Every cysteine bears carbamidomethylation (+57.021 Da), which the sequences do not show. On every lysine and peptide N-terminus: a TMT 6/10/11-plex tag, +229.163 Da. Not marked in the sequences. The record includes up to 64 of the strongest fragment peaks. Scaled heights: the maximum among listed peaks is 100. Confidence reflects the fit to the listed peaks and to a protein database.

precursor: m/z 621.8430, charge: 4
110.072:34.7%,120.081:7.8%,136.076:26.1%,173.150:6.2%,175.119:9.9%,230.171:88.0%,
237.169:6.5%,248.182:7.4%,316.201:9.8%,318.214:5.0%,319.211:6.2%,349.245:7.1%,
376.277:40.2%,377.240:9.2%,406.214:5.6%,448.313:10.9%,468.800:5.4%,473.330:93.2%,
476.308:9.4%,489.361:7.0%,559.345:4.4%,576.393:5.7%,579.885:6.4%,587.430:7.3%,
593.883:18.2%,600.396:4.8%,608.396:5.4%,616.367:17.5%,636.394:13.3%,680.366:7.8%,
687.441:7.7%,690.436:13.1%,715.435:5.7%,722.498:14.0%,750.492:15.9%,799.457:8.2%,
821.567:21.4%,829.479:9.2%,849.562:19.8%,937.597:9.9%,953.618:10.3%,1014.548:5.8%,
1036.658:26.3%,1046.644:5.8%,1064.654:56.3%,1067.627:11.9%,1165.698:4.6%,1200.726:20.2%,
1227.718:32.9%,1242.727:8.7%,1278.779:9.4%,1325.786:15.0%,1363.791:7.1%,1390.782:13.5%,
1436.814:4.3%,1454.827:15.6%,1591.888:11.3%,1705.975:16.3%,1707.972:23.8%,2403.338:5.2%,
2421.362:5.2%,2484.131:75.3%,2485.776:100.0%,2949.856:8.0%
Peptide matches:
  FVM(ox)GVNHEKYDNSLK [99%]
Modifications: oxidation on M3
Chemical formula: C103[13C]12H181N24[15N]3O31S
Mass error: -0.9 ppm
Matched intensity: 32%
Cleavages seen: 10 of 14
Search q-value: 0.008
Protein match: Glyceraldehyde-3-phosphate dehydrogenase (GAPDH, P04406)
Position in protein: 131-145
Cleavage: one end was not made by the enzyme
Peak annotations:
230.17 → cleaved tag
376.28 → y1
110.07 → imm(H)
136.08 → imm(Y)
616.37 → b4-CH4SO
1454.83 → y8
1325.79 → y7
690.44 → y4
1591.89 → y9
448.31 → a2
476.31 → b2
377.24 → b1
829.48 → b6-CH4SO
120.08 → imm(F)
680.37 → b4
349.25 → a1
489.36 → y2
715.44 → b5-CH4SO
576.39 → y3
559.35 → b3-CH4SO
1436.81 → y8-H2O

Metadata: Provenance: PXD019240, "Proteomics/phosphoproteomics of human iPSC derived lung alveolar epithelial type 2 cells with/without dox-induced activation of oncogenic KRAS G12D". This one is from Homo sapiens. Recorded for this sample: strain: iPSC line with NKX2-1 GFP and SFTPC tdTomato reporters; material: iPSC-derived alveolar epithelial type 2 cells; genotype: doxycycline-inducible KRAS G12D in AAVS1; extract: whole proteome; tmt mix: doxycycline vs vehicle. Proteins were digested with trypsin. MS instrument: Q Exactive HF-X. Fragment peaks have been charge-reduced to 1+ wherever their charge could be determined.